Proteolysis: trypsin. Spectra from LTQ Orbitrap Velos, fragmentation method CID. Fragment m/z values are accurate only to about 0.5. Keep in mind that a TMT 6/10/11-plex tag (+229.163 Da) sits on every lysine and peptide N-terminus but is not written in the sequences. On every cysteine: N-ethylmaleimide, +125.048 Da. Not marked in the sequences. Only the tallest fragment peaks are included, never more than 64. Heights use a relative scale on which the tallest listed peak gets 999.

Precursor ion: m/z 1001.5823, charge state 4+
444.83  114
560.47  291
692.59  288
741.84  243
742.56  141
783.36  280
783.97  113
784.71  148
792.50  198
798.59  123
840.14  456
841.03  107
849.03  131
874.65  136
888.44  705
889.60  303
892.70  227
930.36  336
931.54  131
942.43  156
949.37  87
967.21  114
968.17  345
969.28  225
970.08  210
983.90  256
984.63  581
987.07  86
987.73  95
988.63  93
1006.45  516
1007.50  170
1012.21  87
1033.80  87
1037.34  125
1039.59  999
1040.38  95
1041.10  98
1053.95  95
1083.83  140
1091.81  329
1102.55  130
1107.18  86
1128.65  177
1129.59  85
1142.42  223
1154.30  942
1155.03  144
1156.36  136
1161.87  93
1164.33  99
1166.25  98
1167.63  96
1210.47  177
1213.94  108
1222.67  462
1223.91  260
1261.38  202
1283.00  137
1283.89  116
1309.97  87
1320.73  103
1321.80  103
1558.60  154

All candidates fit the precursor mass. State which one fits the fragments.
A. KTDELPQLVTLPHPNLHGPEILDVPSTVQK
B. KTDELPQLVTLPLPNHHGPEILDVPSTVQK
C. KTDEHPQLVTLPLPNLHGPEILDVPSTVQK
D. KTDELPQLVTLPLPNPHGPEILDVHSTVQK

(A)
Matches (b and y ions) = 27 for A, 24 for B, 21 for C and 13 for D.

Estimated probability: 0.99
Annotation: [(444.83, "y6²⁺"), (692.59, "b8²⁺"), (849.03, "b11²⁺"), (888.44, "y6"), (889.60, "y6+i"), (892.70, "b20³⁺"), (930.36, "b21³⁺"), (968.17, "b22³⁺"), (987.07, "y25³⁺"), (987.73, "y7"), (1006.45, "b23³⁺"), (1037.34, "y17²⁺"), (1039.59, "b24³⁺"), (1102.55, "y8"), (1154.30, "y19²⁺"), (1167.63, "b28³⁺"), (1261.38, "y21²⁺"), (1558.60, "b24²⁺")]